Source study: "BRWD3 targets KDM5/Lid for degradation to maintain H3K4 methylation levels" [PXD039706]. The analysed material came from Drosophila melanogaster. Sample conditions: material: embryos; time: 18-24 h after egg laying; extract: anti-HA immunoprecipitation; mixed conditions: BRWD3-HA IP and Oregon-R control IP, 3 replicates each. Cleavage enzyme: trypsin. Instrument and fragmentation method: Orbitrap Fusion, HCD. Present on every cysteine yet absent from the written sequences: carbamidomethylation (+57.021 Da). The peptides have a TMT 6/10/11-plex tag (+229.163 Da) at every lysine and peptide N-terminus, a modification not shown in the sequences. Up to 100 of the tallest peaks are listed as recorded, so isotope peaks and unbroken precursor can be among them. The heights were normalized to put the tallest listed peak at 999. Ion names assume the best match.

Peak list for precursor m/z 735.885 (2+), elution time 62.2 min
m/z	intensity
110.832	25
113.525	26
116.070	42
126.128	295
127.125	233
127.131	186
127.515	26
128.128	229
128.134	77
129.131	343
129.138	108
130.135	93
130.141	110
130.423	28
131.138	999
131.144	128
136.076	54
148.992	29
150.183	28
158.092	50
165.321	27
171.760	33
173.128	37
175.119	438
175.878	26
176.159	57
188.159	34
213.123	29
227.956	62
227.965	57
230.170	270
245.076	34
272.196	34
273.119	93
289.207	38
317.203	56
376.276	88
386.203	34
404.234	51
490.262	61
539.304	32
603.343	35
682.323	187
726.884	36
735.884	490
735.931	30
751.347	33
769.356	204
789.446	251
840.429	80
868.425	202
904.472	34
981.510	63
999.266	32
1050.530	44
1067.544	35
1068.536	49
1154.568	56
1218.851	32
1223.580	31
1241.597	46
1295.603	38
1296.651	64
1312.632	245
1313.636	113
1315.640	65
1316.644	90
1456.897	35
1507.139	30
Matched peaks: 175.119 -> y1 +R; 490.262 -> y4 +SLD; 603.343 -> y5 +L; 789.446 -> y7 +SV; 904.472 -> y8 +D; 1067.544 -> y9 +Y; 1154.568 -> y10 +S; 317.203 -> b1 +S; 404.234 -> b2 +S; 682.323 -> b4 +YD; 769.356 -> b5 +S; 868.425 -> b6 +V; 981.510 -> b7 +L; 1068.536 -> b8 +S; 1296.651 -> b10 +LD; 158.092 -> y1-NH3; 273.119 -> y2-NH3; 386.203 -> y3-NH3; 751.347 -> b5-H2O; 1050.530 -> b8-H2O; 289.207 -> a1; 539.304 -> a3; 840.429 -> a6; 726.884 -> p-H2O++; 735.884 -> p++; 136.076 -> imm(Y); 230.170 -> whole tag; 126.128 -> tag reporter; 127.125 -> tag reporter; 127.131 -> tag reporter; 128.128 -> tag reporter; 128.134 -> tag reporter; 129.131 -> tag reporter; 129.138 -> tag reporter; 130.135 -> tag reporter; 130.141 -> tag reporter; 131.138 -> tag reporter; 131.144 -> tag reporter
First choice: SSYDSVLSLDR
Confidence in the match: 0.99
Intensity explained: 79% | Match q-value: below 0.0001 | Protein: Detonator, isoform E (dtn, X2JEB0) | Measured neutral mass: 1469.755 Da | Residues whose order the peaks leave open: L9-D10